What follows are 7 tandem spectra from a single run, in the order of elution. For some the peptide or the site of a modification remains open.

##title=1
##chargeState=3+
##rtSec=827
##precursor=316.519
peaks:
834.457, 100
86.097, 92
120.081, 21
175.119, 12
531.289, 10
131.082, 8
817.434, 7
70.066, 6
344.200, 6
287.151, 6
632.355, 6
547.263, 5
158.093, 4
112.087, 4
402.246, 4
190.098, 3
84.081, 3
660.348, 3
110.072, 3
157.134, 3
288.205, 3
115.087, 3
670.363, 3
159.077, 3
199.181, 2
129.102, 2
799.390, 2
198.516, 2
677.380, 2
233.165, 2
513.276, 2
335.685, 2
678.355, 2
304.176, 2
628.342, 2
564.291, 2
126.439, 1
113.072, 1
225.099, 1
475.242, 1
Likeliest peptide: LFRENLR - 0.99
Chemical formula: C42H70N14O11; Intensity explained: 83%; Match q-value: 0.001; Specificity: one end was not made by the enzyme; Order taken from the database: none
Ions assigned:
| m/z | ion |
|---|---|
| 175.119 | y1 |
| 288.205 | y2 |
| 402.246 | y3 |
| 531.289 | y4 |
| 344.200 | y5^2 |
| 834.457 | y6 |
| 660.348 | b5 |
| 158.093 | y1-NH3 |
| 513.276 | y4-H2O |
| 670.363 | y5-NH3 |
| 335.685 | y5-NH3^2 |
| 817.434 | y6-NH3 |
| 233.165 | a2 |
| 632.355 | a5 |
| 304.176 | int. FR |
| 547.263 | int. FREN |
| 86.097 | immonium L/I |
| 112.087 | immonium R-NH3 |
| 120.081 | immonium F |

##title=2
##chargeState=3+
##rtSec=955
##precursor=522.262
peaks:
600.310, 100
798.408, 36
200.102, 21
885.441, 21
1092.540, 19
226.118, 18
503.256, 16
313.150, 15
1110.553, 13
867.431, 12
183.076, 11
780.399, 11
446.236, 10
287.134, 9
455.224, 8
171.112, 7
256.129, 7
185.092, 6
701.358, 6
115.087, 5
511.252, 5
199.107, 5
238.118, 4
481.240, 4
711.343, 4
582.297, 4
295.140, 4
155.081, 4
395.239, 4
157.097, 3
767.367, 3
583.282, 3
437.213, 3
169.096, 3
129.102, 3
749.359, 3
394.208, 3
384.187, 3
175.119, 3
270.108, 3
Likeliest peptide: AQSPAPQSPTPGP[+15.9949]ASR - 0.70
Ions assigned:
| m/z | ion |
|---|---|
| 175.119 | y1 |
| 446.236 | y4 |
| 503.256 | y5 |
| 600.310 | y6 |
| 701.358 | y7 |
| 798.408 | y8 |
| 885.441 | y9 |
| 1110.553 | y11 |
| 200.102 | b2 |
| 287.134 | b3 |
| 384.187 | b4 |
| 455.224 | b5 |
| 767.367 | b8 |
| 582.297 | y6-H2O |
| 583.282 | y6-NH3 |
| 780.399 | y8-H2O |
| 867.431 | y9-H2O |
| 1092.540 | y11-H2O |
| 183.076 | b2-NH3 |
| 270.108 | b3-NH3 |
| 437.213 | b5-H2O |
| 749.359 | b8-H2O |
| 155.081 | int. PG |
| 157.097 | int. SP-CO |
| 169.096 | int. PA |
| 171.112 | int. PT-CO |
| 185.092 | int. SP |
| 199.107 | int. PT |
| 226.118 | int. PQ |
| 238.118 | int. SPA-H2O |
| 256.129 | int. SPA |
| 295.140 | int. QSP-H2O |
| 313.150 | int. QSP |
| 394.208 | int. PAPQ |
| 481.240 | int. PAPQS |
| 511.252 | int. PQSPT |

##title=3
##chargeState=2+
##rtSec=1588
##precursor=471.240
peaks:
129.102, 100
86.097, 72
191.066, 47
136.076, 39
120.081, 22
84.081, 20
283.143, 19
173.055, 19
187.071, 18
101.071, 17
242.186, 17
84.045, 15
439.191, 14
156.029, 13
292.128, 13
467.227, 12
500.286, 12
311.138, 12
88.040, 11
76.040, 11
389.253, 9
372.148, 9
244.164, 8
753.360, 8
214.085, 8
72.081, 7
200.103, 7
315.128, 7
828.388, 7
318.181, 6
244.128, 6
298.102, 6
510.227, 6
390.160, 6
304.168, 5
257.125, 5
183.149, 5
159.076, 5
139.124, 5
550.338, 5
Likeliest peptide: IKFYQADG - 0.99
Chemical formula: C44H64N10O13; Intensity explained: 63%; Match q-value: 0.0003; Species: Sordaria macrospora; Specificity: one end was not made by the enzyme; Order taken from the database: Q5-A6
Ions assigned:
| m/z | ion |
|---|---|
| 76.040 | y1 |
| 191.066 | y2 |
| 390.160 | y4 |
| 828.388 | y7 |
| 242.186 | b2 |
| 389.253 | b3 |
| 173.055 | y2-H2O |
| 372.148 | y4-H2O |
| 159.076 | int. AD-CO |
| 187.071 | int. AD |
| 200.103 | int. QA |
| 283.143 | int. FY-CO |
| 292.128 | int. YQ |
| 311.138 | int. FY |
| 315.128 | int. QAD |
| 84.045 | immonium Q-NH3 |
| 84.081 | immonium K-NH3 |
| 86.097 | immonium L/I |
| 88.040 | immonium D |
| 101.071 | immonium Q |
| 120.081 | immonium F |
| 136.076 | immonium Y |

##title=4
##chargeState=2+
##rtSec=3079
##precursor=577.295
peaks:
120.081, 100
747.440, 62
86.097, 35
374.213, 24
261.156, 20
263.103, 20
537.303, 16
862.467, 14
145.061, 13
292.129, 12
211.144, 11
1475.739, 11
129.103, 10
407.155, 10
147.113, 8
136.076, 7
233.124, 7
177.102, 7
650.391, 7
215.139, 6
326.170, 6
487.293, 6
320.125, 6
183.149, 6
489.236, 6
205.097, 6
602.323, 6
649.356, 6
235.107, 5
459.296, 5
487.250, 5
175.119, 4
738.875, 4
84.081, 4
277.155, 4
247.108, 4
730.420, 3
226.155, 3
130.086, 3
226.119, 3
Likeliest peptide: SGFDPLYINK - 0.90
Chemical formula: C54H80N12O16; Intensity explained: 82%; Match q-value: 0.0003; Species: Sordaria macrospora; Specificity: one end was not made by the enzyme; Order taken from the database: S1-G2, Y7-I8
Ions assigned:
| m/z | ion |
|---|---|
| 147.113 | y1 |
| 261.156 | y2 |
| 537.303 | y4 |
| 650.391 | y5 |
| 747.440 | y6 |
| 862.467 | y7 |
| 145.061 | b2 |
| 292.129 | b3 |
| 407.155 | b4 |
| 129.103 | y1-H2O |
| 130.086 | y1-NH3 |
| 730.420 | y6-NH3 |
| 177.102 | int. GF-CO |
| 183.149 | int. PL-CO |
| 205.097 | int. GF |
| 211.144 | int. PL |
| 235.107 | int. FD-CO |
| 263.103 | int. FD |
| 277.155 | int. LY |
| 320.125 | int. GFD |
| 326.170 | int. DPL |
| 487.293 | int. PLYI |
| 489.236 | int. DPLY |
| 84.081 | immonium K-NH3 |
| 86.097 | immonium L/I |
| 120.081 | immonium F |
| 136.076 | immonium Y |

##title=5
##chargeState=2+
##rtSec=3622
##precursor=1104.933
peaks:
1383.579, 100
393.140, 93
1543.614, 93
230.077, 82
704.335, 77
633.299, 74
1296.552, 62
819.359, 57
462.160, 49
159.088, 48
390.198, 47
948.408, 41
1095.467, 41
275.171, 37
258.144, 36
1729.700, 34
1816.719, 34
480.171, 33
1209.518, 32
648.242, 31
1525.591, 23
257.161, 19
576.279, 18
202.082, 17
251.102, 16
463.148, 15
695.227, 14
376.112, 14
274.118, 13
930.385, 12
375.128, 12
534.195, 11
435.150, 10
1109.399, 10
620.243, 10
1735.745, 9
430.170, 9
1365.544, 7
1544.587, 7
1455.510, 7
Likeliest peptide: NDYSWC[+57.0215]SSNFEDAGWDQK - 0.99
Chemical formula: C95H125N25O35S; Intensity explained: 90%; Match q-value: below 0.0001; Species: Sordaria macrospora; Specificity: one end was not made by the enzyme; Order taken from the database: N1-D2, Q17-K18
Ions assigned:
| m/z | ion |
|---|---|
| 275.171 | y2 |
| 390.198 | y3 |
| 576.279 | y4 |
| 633.299 | y5 |
| 704.335 | y6 |
| 819.359 | y7 |
| 948.408 | y8 |
| 1095.467 | y9 |
| 1209.518 | y10 |
| 1296.552 | y11 |
| 1383.579 | y12 |
| 1543.614 | y13 |
| 1729.700 | y14 |
| 1816.719 | y15 |
| 230.077 | b2 |
| 393.140 | b3 |
| 480.171 | b4 |
| 257.161 | y2-H2O |
| 258.144 | y2-NH3 |
| 930.385 | y8-H2O |
| 1525.591 | y13-H2O |
| 375.128 | b3-H2O |
| 376.112 | b3-NH3 |
| 462.160 | b4-H2O |
| 463.148 | b4-NH3 |
| 648.242 | b5-H2O |
| 202.082 | a2 |
| 251.102 | int. YS |
| 274.118 | int. SW |
| 430.170 | int. WDQ |

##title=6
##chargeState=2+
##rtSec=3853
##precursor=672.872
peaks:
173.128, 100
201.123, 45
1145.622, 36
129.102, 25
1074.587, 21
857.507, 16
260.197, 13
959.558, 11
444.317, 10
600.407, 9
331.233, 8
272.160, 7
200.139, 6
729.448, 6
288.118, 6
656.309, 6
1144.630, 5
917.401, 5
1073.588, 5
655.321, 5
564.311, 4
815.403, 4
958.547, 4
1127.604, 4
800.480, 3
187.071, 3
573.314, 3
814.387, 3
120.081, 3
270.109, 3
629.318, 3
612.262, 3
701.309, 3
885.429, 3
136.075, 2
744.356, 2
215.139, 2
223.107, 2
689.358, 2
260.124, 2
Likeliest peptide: SIAN[+0.9840]TGAEGVLAKL - 0.99
Chemical formula: C58H101N15O21; Intensity explained: 60%; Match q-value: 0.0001; Species: Sordaria macrospora; Order taken from the database: S1-I2, G9-V10, K13-L14
Ions assigned:
| m/z | ion |
|---|---|
| 260.197 | y2 |
| 331.233 | y3 |
| 444.317 | y4 |
| 600.407 | y6 |
| 729.448 | y7 |
| 800.480 | y8 |
| 857.507 | y9 |
| 958.547 | y10 |
| 1073.588 | y11 |
| 201.123 | b2 |
| 272.160 | b3 |
| 173.128 | a2 |
| 187.071 | int. AN[+0.9840] |
| 200.139 | int. AK |
| 270.109 | int. AN[+0.9840]T-H2O |
| 288.118 | int. AN[+0.9840]T |

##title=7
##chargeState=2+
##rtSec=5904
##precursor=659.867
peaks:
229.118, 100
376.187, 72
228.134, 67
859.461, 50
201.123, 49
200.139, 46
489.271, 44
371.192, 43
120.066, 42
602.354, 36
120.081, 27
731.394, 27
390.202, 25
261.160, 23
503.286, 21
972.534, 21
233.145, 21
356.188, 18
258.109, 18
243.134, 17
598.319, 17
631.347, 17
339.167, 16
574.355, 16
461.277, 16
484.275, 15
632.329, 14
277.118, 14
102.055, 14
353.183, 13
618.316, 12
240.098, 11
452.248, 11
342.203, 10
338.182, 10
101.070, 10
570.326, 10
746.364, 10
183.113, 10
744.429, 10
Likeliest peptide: VEFLLEQINIT - 0.99
Chemical formula: C61H99N13O19; Intensity explained: 85%; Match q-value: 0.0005; Species: Sordaria macrospora; Specificity: one end was not made by the enzyme; Order taken from the database: V1-E2
Ions assigned:
| m/z | ion |
|---|---|
| 120.066 | y1 |
| 233.145 | y2 |
| 229.118 | b2 |
| 376.187 | b3 |
| 489.271 | b4 |
| 602.354 | b5 |
| 731.394 | b6 |
| 859.461 | b7 |
| 972.534 | b8 |
| 102.055 | y1-H2O |
| 570.326 | y5-H2O |
| 201.123 | a2 |
| 461.277 | a4 |
| 574.355 | a5 |
| 200.139 | int. IN-CO |
| 228.134 | int. IN |
| 240.098 | int. EQ-H2O |
| 243.134 | int. LE |
| 258.109 | int. EQ |
| 261.160 | int. FL |
| 277.118 | int. EF |
| 353.183 | int. LEQ-H2O |
| 371.192 | int. LEQ |
| 390.202 | int. EFL |
| 484.275 | int. LLEQ |
| 503.286 | int. EFLL |
| 101.070 | immonium Q |
| 120.081 | immonium F |

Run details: Sample from Sordaria macrospora. The enzyme used for digestion was trypsin.